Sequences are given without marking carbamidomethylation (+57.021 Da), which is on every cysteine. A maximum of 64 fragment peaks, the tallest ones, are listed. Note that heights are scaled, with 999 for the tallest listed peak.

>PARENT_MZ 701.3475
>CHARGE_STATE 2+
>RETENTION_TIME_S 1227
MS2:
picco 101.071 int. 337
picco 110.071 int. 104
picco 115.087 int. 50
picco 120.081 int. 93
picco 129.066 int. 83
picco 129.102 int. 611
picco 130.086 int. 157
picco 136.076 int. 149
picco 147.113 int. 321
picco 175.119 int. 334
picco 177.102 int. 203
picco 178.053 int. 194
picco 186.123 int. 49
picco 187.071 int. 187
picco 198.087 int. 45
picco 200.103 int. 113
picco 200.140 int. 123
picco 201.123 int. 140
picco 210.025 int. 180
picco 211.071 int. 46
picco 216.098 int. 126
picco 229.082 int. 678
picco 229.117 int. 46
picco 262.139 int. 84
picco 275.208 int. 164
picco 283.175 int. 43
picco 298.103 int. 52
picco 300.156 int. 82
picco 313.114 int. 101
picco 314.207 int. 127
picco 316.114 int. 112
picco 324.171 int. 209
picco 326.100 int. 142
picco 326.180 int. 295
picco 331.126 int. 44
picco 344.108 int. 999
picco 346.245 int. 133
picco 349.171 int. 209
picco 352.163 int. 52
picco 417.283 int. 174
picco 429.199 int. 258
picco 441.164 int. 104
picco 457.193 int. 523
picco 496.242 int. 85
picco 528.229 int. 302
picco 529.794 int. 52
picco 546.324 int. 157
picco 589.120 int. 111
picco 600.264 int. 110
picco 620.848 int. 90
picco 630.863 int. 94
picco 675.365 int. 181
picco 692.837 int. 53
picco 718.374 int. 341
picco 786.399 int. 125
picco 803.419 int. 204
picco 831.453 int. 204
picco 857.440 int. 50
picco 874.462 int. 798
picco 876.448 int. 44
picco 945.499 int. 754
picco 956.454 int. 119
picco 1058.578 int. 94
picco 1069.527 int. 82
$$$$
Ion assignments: b3 = 344.108; y8 = 874.462; y9 = 945.499; b2 = 229.082; y1-H2O = 129.102; b4 = 457.193; imm Q = 101.071; y1 = 147.113; b5 = 528.229; a4 = 429.199; y7 = 803.419; AD internal = 187.071; y6 = 675.365; y4 = 417.283; y2 = 275.208; y1-NH3 = 130.086; y5 = 546.324; b3-H2O = 326.100; DL-CO internal = 201.123; y3 = 346.245; y7-NH3 = 786.399; AK internal = 200.140; AQ internal = 200.103; a3 = 316.114; y10 = 1058.578; ADL internal = 300.156; p-NH3^2 = 692.837; y10^2 = 529.794; y8-NH3 = 857.440; DL internal = 229.117; b2-H2O = 211.071
Sequence: [Formyl]-EADLAAQEEAAKK
Estimated confidence: fairly high
Chemical formula: C58H96N16O24
Bond coverage: 11 of 12
Residues whose order the peaks leave open: E1-A2

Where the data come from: organism=Homo sapiens. Conditions of this sample: strain: HEK293T; material: cells; treatment: paclitaxel (mitotic arrest); time: mitosis; medium: DMEM with 10% fetal bovine serum; extract: anti-FLAG immunoprecipitation, in-gel digest. Peptides were produced with trypsin as the protease. Which instrument and fragmentation? Q Exactive HF and HCD.